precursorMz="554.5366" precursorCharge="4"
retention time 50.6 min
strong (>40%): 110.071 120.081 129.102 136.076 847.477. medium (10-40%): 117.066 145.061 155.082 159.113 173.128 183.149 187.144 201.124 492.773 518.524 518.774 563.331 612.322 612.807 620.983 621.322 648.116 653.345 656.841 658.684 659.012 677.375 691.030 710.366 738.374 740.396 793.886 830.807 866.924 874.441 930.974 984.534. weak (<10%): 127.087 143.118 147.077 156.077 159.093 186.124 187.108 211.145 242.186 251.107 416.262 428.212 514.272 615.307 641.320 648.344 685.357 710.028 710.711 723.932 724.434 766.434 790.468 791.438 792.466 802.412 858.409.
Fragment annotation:
m/z 416.262: y3
m/z 563.331: y4
m/z 677.375: y5
m/z 790.468: y6
m/z 847.477: y7
m/z 984.534: y8
m/z 492.773: y8++
m/z 621.322: y10++
m/z 656.841: y11++
m/z 738.374: y12++
m/z 802.412: y13++
m/z 866.924: y14++
m/z 930.974: y15++
m/z 620.983: y15+++
m/z 658.684: y16+++
m/z 691.030: y17+++
m/z 518.524: y17++++
m/z 710.028: y18+++
m/z 145.061: b2
m/z 740.396: b7
m/z 612.322: y10-H2O++
m/z 612.807: y10-NH3++
m/z 793.886: y13-NH3++
m/z 858.409: y14-NH3++
m/z 117.066: a2
m/z 127.087: internal-GP-CO
m/z 155.082: internal-GP
m/z 183.149: internal-PL-CO
m/z 211.145: internal-PL
m/z 242.186: internal-LK
m/z 110.071: immonium H
m/z 120.081: immonium F
m/z 136.076: immonium Y
m/z 518.774: y17++++ isotope
m/z 710.366: y18+++ isotope
Sequence: SGPLKEQYAQEHGLNFQRL 99%
Mods: none; Formula: C98H151N29O30; Calculated mass: 2214.1182 Da; Mass error: -0.4 ppm; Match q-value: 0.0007; Protein: Phosphomevalonate kinase (PMVK, Q15126); Position in protein: 44-62; Species: Homo sapiens; Measured neutral mass: 2214.117 Da

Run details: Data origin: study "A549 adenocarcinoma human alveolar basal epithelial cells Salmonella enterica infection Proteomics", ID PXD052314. Species in the dataset: Escherichia coli and Homo sapiens. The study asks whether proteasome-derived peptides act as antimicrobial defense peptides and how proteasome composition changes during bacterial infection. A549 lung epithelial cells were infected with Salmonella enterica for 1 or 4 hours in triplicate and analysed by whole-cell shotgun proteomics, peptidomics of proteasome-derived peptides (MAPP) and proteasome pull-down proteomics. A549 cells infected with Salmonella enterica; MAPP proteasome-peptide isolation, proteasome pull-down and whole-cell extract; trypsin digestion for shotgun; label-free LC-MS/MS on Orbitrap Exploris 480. Experimental condition: strain: A549; material: cells. Digestion protocol: none (no protease). Data were collected with HCD fragmentation on Orbitrap Exploris 480.